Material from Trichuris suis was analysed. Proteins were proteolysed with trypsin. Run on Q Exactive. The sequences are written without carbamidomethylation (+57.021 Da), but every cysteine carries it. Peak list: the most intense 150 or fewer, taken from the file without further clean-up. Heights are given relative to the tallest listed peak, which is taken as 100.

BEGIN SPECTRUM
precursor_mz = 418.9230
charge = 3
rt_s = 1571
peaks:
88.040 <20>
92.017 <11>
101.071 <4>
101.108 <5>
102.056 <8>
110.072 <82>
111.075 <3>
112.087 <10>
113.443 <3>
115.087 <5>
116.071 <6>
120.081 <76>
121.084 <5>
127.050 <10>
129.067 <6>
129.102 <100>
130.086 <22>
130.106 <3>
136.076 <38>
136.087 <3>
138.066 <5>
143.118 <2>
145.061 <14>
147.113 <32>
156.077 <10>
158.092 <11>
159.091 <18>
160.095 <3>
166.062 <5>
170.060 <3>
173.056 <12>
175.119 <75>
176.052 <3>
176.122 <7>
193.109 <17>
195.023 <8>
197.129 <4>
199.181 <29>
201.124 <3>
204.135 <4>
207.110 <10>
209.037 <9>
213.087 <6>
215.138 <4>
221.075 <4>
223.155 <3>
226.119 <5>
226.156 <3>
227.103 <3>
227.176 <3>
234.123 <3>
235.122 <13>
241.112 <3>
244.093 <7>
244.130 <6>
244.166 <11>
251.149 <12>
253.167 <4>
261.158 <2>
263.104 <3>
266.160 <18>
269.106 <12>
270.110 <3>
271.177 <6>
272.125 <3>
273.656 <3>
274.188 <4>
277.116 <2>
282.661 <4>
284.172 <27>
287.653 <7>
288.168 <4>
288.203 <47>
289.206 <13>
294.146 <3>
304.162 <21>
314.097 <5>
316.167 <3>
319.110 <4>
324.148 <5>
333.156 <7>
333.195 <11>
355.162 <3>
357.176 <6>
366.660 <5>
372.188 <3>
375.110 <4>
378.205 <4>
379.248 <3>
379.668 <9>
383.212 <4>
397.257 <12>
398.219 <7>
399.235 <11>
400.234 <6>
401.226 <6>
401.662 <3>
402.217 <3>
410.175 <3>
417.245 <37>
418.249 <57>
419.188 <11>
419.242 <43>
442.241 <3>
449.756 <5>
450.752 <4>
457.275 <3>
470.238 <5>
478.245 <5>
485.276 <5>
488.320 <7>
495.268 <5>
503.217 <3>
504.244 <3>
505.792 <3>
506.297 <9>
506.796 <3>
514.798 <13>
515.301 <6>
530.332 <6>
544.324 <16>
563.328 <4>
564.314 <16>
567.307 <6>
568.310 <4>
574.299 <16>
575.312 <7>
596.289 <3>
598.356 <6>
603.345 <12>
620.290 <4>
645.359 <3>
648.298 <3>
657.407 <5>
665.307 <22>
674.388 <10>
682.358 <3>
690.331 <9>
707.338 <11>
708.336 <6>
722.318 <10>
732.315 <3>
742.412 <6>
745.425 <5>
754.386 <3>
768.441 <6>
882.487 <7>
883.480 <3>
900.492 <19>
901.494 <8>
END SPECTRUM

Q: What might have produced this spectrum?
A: LIKDQLFLHK
Assignment confidence: 99%
Could also be: -

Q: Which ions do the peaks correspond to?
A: 88.040 D immonium, 101.071 Q immonium, 101.108 K immonium, 110.072 H immonium, 111.075 H immonium isotope, 120.081 F immonium, 121.084 F immonium isotope, 129.102 y1-H2O+, 130.086 y1-NH3+, 130.106 y1-H2O+ isotope, 147.113 y1+, 199.181 a2+, 227.176 b2+, 266.160 y2-H2O+, 284.172 y2+, 357.176 int. DQL, 372.188 int. KDQ, 379.248 y3-H2O+, 397.257 y3+, 398.219 int. FLH, 442.241 y7-NH3++, 450.752 y7++, 504.244 int. DQLF, 505.792 y8-H2O++, 514.798 y8++, 515.301 y8++ isotope, 544.324 y4+, 598.356 b5+, 657.407 y5+, 768.441 y6-NH3+, 882.487 y7-H2O+, 900.492 y7+, 901.494 y7+ isotope

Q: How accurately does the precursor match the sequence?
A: The m/z calculates to 418.9238, so the error is -1.9 ppm.